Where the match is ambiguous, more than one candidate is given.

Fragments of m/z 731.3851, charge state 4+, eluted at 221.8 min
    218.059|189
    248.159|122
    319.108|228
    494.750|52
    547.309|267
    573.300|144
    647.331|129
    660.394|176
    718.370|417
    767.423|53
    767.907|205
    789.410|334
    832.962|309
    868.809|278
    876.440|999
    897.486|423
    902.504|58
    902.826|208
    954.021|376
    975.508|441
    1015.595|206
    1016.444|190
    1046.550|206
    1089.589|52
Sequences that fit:
1. C(cam)GTGGALKDGVIEIQGDHVELLIGELTK (very likely, 85%)
PTMs: carbamidomethylation on C1
Chemical formula: C126H212N34O43S
Calculated mass: 2921.5168 Da
Explained intensity: 49%
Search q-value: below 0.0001
Protein match: Translation-related factor (yciH, Q88QC8)
Position in protein: 86-113
Measured neutral mass: 2921.511 Da
Order not fixed by the main ion series: C1-G2, G4-K8, D9-V11, I14-V19, E20-L22, G24-L26, T27-K28
Peak assignments: 218.059: b2; 248.159: y2; 319.108: b3; 547.309: y5; 660.394: y6; 767.423: y14-H2O(2+); 767.907: y14-NH3(2+); 832.962: y15(2+); 868.809: y25(3+); 897.486: y16(2+); 902.504: y26(3+); 954.021: y17(2+); 1015.595: y9; 1089.589: y20(2+)

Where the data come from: Source species: Pseudomonas putida KT2440. Sample conditions: strain: PaW85 (KT2440 isogenic); material: whole cells; genotype: wild type; medium: M9 glucose + casamino acids; time: mid-log phase. Peptides were produced with trypsin as the protease. Which instrument? LTQ Orbitrap XL.